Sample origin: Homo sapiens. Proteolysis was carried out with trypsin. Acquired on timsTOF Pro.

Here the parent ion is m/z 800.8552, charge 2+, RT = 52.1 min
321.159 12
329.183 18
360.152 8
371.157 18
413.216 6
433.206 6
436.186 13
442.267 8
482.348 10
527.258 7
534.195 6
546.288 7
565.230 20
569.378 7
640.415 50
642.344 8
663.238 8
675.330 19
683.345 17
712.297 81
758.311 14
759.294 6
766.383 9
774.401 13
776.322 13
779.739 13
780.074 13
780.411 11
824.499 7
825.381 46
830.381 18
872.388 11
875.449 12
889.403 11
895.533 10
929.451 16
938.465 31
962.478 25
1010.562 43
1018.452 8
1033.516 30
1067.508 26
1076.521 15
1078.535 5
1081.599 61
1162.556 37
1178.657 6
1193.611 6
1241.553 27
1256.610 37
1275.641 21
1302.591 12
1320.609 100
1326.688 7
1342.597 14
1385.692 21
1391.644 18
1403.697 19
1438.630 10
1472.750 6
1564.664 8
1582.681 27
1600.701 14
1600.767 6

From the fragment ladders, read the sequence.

Precursor neutral mass is 1599.696 Da (m/z 800.8552, charge state 2+).

For the y series, read from the C-terminus and start from water plus a proton (19.018):
y2 321.159: +302.141 = perhaps C(+71.04) + K (order unknown)
y3 436.186: +115.027 = D
y4 565.230: +129.044 = E
y5 712.297: +147.067 = F
y6 825.381: +113.084 = L/I
y7 938.465: +113.084 = L/I
y8 1067.508: +129.043 = E
y9 1241.553: +174.045 = C(+71.04)
y10 1342.597: +101.044 = T
Gap between the last y ion and the whole peptide (MH+): 258.11 = a gap, not read here

b series from the N-terminal end, starting value H+ (1.007):
b? 360.152: +359.145 = a gap, not read here
b? 534.195: +174.043 = C(+71.04)
b? 663.238: +129.043 = E
b? 776.322: +113.084 = L/I
b? 889.403: +113.081 = L/I

Result: [258.11]TC(pam)ELLFED[302.141], incomplete where a mass is shown. I and L are not distinguished.

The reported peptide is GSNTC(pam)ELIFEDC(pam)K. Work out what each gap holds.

The gap of 258.11 is GSN, calculated 258.096.
The gap of 302.141 is C(pam)K, calculated 302.141.
Calculated mass 1599.691 Da; observed 1599.696 Da.

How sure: 0.99
Peak labels: 321.159: y2+, 436.186: y3+, 565.230: y4+, 712.297: y5+, 825.381: y6+, 938.465: y7+, 1067.508: y8+, 1241.553: y9+, 1342.597: y10+, 360.152: b4+, 534.195: b5+, 663.238: b6+, 776.322: b7+, 889.403: b8+, 1438.630: y11-H2O+, 758.311: b7-H2O+, 759.294: b7-NH3+, 872.388: b8-NH3+, 1018.452: b9-H2O+, 1600.701: parent+